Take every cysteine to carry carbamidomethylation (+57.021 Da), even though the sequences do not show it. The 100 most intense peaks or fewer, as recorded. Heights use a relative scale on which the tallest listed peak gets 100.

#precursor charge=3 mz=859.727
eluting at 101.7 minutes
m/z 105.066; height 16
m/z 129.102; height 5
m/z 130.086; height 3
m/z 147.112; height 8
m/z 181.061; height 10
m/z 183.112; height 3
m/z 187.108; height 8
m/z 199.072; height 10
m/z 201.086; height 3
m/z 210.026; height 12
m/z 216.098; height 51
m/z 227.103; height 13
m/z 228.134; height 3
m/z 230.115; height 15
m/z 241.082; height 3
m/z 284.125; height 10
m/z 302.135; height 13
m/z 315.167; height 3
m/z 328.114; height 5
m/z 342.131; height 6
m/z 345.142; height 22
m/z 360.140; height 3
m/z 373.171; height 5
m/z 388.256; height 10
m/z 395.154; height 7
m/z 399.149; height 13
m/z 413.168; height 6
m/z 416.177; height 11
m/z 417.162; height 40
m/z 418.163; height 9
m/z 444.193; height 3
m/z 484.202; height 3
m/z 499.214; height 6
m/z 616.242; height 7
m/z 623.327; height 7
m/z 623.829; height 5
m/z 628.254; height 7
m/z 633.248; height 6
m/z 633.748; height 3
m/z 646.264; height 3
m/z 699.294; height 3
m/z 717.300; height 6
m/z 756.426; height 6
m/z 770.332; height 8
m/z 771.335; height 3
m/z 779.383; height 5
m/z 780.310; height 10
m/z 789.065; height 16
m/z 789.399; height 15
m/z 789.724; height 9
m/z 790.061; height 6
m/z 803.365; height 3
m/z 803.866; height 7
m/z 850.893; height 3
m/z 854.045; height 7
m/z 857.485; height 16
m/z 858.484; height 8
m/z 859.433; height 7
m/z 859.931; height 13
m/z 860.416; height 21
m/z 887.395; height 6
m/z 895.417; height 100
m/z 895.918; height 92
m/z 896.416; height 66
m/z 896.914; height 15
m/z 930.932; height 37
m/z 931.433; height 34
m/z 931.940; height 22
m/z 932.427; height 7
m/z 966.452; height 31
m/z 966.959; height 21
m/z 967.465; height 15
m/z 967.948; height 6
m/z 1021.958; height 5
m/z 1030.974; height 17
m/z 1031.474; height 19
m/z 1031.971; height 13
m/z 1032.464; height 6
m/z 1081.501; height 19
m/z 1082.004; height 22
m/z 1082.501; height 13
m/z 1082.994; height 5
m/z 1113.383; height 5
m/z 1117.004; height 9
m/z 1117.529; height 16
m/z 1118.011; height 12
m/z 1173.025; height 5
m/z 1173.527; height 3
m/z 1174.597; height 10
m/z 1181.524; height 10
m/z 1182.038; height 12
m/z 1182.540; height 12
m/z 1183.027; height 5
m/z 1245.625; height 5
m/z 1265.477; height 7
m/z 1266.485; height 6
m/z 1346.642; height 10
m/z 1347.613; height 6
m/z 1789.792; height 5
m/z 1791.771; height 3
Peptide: SQEATEAAPSCVGDMADTPRDAGLK, confident
Modifications: only the fixed ones; Formula: C103H169N31O42S2; Monoisotopic mass: 2576.1483 Da; Explained intensity: 68%; Bond coverage: 14 of 24; Taxon: Homo sapiens; Precursor neutral mass: 2576.159 Da; Residues the ladder does not order: S1-Q2, P9-S10, C11-V12, G13-D14, M15-D17, P19-D21, A22-L24
What each peak is: 147.11 y1, 388.26 y4, 756.43 y7, 857.49 y8, 1174.60 y11, 1346.64 y13, 803.37 y15++, 1789.79 y17, 895.42 y17++, 930.93 y18++, 966.45 y19++, 1030.97 y20++, 1081.50 y21++, 1117.00 y22++, 1181.52 y23++, 216.10 b2, 345.14 b3, 416.18 b4, 646.26 b6, 717.30 b7, 129.10 y1-H2O, 130.09 y1-NH3, 1021.96 y20-H2O++, 1173.03 y23-NH3++, 199.07 b2-NH3, 328.11 b3-NH3, 399.15 b4-NH3, 499.21 b5-H2O, 628.25 b6-H2O, 699.29 b7-H2O, 770.33 b8-H2O, 854.05 precursor-NH3+++, 201.09 EA internal, 284.13 EAT-H2O internal, 302.14 EAT internal, 373.17 ATEA internal, 444.19 PSCV internal, 616.24 PSCVGD internal, 771.34 b8-H2O iso1, 858.48 y8 iso1, 895.92 y17++ iso1, 896.42 y17++ iso2, 896.91 y17++ iso3, 931.43 y18++ iso1, 931.94 y18++ iso2, 966.96 y19++ iso1, 967.47 y19++ iso2, 1031.47 y20++ iso1, 1031.97 y20++ iso2, 1032.46 y20++ iso3, 1082.00 y21++ iso1, 1082.50 y21++ iso2, 1082.99 y21++ iso3, 1173.53 y23-NH3++ iso1

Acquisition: The sample comes from Homo sapiens. Sample conditions: material: colorectal tissue, microdissected cells (FFPE); clinical group: cancer. The peptides come from proteins digested with trypsin. Ions fragmented via HCD.